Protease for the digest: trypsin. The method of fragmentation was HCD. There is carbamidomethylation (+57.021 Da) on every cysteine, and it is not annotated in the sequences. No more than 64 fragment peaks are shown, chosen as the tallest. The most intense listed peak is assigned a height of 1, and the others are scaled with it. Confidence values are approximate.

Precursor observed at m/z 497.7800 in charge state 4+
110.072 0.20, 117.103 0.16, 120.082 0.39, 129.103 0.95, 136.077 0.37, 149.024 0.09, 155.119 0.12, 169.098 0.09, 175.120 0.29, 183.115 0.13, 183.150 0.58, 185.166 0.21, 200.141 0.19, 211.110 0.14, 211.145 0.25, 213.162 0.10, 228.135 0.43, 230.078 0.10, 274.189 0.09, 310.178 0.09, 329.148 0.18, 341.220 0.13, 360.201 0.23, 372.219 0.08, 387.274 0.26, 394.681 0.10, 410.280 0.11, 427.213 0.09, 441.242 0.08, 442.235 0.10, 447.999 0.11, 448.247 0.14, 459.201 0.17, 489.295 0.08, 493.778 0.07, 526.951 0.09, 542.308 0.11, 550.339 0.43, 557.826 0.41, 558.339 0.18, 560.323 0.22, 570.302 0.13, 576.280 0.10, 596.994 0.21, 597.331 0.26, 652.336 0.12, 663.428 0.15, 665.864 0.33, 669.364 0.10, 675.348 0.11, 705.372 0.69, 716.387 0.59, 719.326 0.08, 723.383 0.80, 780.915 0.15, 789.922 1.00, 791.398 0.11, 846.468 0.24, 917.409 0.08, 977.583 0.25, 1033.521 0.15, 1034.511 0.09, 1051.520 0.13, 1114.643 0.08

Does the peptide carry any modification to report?
No, none.

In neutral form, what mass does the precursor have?
1987.091 Da, calculated as (m/z − 1.00728) × 4.

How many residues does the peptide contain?
17 residues in total.

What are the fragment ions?
789.922 y13^2, 716.387 y12^2, 183.150 int PI-CO, 550.339 y4, 557.826 y9^2, 120.082 Imm-F, 136.077 Imm-Y, 665.864 y11^2, 175.120 y1, 597.331 y15^3 M+1, 387.274 y3, 977.583 y8, 211.145 int PI, 846.468 y14^2, 185.166 int LV-CO, 596.994 y15^3, 110.072 Imm-H, 200.141 b2, 663.428 y5, 780.915 y13-H2O^2, 448.247 y15^4 M+1, 183.115 b2-NH3, 1051.520 b10-NH3, 410.280 b4, 447.999 y15^4, 213.162 int LV, 169.098 int AP, 274.189 y2, 526.951 y13^3, 372.219 y9^3, 489.295 y8^2, 1114.643 y9

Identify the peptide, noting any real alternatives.
1. KAPIFTSEHGEKLYLVR	very high